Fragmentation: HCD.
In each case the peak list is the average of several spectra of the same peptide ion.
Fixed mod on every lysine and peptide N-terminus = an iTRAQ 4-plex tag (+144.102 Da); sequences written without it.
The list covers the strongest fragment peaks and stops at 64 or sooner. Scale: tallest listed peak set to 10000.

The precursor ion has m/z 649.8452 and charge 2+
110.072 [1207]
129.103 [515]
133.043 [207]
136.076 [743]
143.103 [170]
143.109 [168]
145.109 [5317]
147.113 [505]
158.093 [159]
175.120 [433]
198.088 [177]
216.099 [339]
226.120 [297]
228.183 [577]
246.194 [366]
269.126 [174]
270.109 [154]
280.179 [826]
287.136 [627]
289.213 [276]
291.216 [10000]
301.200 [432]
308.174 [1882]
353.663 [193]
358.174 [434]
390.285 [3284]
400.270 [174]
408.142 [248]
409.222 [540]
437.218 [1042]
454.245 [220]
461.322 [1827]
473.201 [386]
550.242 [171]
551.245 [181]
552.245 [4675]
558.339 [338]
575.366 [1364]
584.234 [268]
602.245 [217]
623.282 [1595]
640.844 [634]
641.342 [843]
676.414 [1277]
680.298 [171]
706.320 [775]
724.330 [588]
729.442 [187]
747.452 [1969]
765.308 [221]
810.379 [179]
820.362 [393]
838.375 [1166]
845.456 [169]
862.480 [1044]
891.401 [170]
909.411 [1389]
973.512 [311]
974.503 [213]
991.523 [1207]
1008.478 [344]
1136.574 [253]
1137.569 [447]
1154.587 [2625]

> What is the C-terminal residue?
K (lysine).

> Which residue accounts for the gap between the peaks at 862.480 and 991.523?
They sit 129.043 apart, and that matches glutamate (E) (residue mass 129.043).

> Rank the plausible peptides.
#1 YEDATNAVK: secure

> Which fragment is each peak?
291.22 (y1) | 390.29 (y2) | 461.32 (y3) | 575.37 (y4) | 676.41 (y5) | 747.45 (y6) | 862.48 (y7) | 991.52 (y8) | 308.17 (b1) | 437.22 (b2) | 552.25 (b3) | 623.28 (b4) | 724.33 (b5) | 838.38 (b6) | 909.41 (b7) | 1008.48 (b8) | 558.34 (y4-NH3) | 729.44 (y6-H2O) | 845.46 (y7-NH3) | 973.51 (y8-H2O) | 974.50 (y8-NH3) | 706.32 (b5-H2O) | 820.36 (b6-H2O) | 891.40 (b7-H2O) | 280.18 (a1) | 409.22 (a2) | 810.38 (a6) | 640.84 (prec-H2O(2+)) | 198.09 (TN-H2O internal) | 216.10 (TN internal) | 269.13 (ATN-H2O internal) | 287.14 (ATN internal) | 358.17 (ATNA internal) | 136.08 (imm Y) | 145.11 (intact tag) | 641.34 (prec-H2O(2+)+i)

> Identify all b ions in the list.
b1, b2, b3, b4, b5, b6, b7 and b8.